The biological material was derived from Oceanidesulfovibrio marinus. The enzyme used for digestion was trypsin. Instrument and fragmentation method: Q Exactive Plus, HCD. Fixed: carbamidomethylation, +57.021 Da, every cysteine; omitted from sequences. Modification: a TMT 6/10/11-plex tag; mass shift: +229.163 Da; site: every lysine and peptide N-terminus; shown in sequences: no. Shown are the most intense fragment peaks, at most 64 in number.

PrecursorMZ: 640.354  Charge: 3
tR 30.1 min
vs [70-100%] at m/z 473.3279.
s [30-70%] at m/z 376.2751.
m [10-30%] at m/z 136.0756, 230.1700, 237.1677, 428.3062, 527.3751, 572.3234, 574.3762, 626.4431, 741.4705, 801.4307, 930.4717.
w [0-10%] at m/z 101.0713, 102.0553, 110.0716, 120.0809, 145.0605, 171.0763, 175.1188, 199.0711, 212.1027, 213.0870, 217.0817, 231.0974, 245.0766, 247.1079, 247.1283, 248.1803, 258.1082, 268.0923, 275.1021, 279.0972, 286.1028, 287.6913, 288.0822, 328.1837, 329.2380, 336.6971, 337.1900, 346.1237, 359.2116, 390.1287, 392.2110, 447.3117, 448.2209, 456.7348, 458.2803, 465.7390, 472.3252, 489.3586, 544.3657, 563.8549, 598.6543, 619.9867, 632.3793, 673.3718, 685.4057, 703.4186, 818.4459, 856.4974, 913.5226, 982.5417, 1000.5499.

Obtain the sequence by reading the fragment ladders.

The precursor sits at m/z 640.354 with charge 3+, so the neutral mass is 1918.040 Da.

The y ions, taken from the C-terminus, build up from water plus a proton (19.018):
y1 376.2751: +357.2573 = K(+229.16)
y2 473.3279: +97.0528 = P
y3 574.3762: +101.0483 = T
y4 703.4186: +129.0424 = E
y5 818.4459: +115.0273 = D
Between the last y ion and the whole peptide (MH+): 1100.60 = a stretch that the mass alone does not identify

From the N-terminus, the b series, with one proton (1.007) as its origin:
b1 329.2380: +328.2307 = V with the terminal +229.16
b2 428.3062: +99.0682 = V
b3 527.3751: +99.0689 = V
b4 626.4431: +99.0680 = V
b5 741.4705: +115.0274 = D
b6 856.4974: +115.0269 = a gap consistent with D
b7 913.5226: +57.0252 = G
b8 1000.5499: +87.0273 = S

Across the two ladders, b 1000.5499 to the complement of y 818.4459: 101.06 = T

From these steps alone: VVVVD<gap 115.0269>GSTDETPK.

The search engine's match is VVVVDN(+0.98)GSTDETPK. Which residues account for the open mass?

N(+0.98) accounts for the 115.0269 gap (calc. 115.027).
Peptide mass: 1918.030 Da (calculated).

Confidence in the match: 0.99
Assigned peaks: immonium E at 102.06 | internal-GS at 145.06 | internal-TD-H2O at 199.07 | internal-ET-H2O at 213.09 | internal-TD at 217.08 | cleaved tag at 230.17 | internal-ET at 231.10 | y(2)++ at 237.17 | internal-DE at 245.08 | y(3)++ at 287.69 | internal-DN(+0.98)G at 288.08 | b(1) at 329.24 | internal-TDE at 346.12 | y(1) at 376.28 | b(2) at 428.31 | y(2) at 473.33 | b(3) at 527.38 | y(3) at 574.38 | b(4) at 626.44 | y(4)-H2O at 685.41 | y(4) at 703.42 | b(5) at 741.47 | y(5) at 818.45 | b(6) at 856.50 | b(7) at 913.52 | b(8)-H2O at 982.54 | b(8) at 1000.55